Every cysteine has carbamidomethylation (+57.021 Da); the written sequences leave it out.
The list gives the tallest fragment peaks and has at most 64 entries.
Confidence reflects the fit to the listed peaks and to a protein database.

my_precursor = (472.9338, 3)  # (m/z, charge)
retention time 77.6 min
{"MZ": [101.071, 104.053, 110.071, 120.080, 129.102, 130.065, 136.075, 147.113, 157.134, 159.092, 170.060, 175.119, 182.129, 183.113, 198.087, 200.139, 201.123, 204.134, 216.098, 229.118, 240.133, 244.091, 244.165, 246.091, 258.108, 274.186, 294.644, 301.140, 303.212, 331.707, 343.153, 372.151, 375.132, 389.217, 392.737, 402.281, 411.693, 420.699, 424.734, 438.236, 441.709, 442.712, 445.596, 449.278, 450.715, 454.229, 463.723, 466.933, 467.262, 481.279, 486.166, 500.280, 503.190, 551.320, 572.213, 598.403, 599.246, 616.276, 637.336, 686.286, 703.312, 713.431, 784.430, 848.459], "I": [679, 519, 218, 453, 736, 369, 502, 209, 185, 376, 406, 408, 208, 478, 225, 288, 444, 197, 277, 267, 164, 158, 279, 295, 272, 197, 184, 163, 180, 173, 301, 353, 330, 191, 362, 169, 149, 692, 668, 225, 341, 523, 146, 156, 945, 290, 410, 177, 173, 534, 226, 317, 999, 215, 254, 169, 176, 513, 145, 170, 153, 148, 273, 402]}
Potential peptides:
1. QVDLIADM[+15.9949]LVKR (confidence 99%)
Mods: oxidation on M8
Molecular formula: C61H109N17O19S
Precursor mass error: -0.8 ppm
Explained intensity: 28%
Backbone bonds with an ion: 7 of 11
Neutral mass: 1415.780 Da
Residues the ladder does not order: Q1-L4, M8-L9
Matched peaks:
101.071 → a(1)
104.053 → imm M
175.119 → y(1)
200.139 → a(2)
303.212 → y(2)
331.707 → y(5)++
389.217 → y(6)++
392.737 → y(7)-CH4SO++
402.281 → y(3)
424.734 → y(7)++
438.236 → b(4)-H2O
449.278 → y(8)-CH4SO++
466.933 → precursor-H2O+++
467.262 → precursor-NH3+++
481.279 → y(8)++
551.320 → b(5)-H2O
598.403 → y(5)-CH4SO
713.431 → y(6)-CH4SO
848.459 → y(7)

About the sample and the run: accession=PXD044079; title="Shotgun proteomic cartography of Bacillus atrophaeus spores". Origin (species): Bacillus atrophaeus ATCC 9372. The protein sample was treated with trypsin for digestion. The peptides were measured on Q Exactive HF.